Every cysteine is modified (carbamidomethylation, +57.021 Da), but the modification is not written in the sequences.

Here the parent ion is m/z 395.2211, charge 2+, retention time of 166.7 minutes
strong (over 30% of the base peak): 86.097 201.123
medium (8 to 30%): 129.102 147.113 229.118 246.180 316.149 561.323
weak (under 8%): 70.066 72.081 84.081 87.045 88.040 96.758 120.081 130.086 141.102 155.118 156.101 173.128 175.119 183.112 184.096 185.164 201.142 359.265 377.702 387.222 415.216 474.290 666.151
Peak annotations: 72.081 [imm(V)]; 84.081 [imm(K-NH3)]; 86.097 [imm(L/I)]; 88.040 [a1]; 129.102 [y1-H2O]; 130.086 [y1-NH3]; 147.113 [y1]; 201.123 [a2]; 229.118 [b2]; 246.180 [y2]; 316.149 [b3]; 359.265 [y3]; 415.216 [internal-SDLV]; 474.290 [y4]; 561.323 [y5]
Top hit: DLSDLVK [very strong, 98%]
Mods: none
Explained intensity: 85%
Bond coverage: 5 of 6
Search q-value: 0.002
Source protein: V-type proton ATPase subunit C (TRIADDRAFT_19844, B3RKI5)
Residues: 162-168
Measured neutral mass: 788.428 Da

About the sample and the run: Sample species: Trichoplax sp. H2. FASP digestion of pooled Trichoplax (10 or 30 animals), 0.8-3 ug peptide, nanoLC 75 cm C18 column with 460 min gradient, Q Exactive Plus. Sample details: material: whole animals. The protease here was trypsin. These are HCD spectra.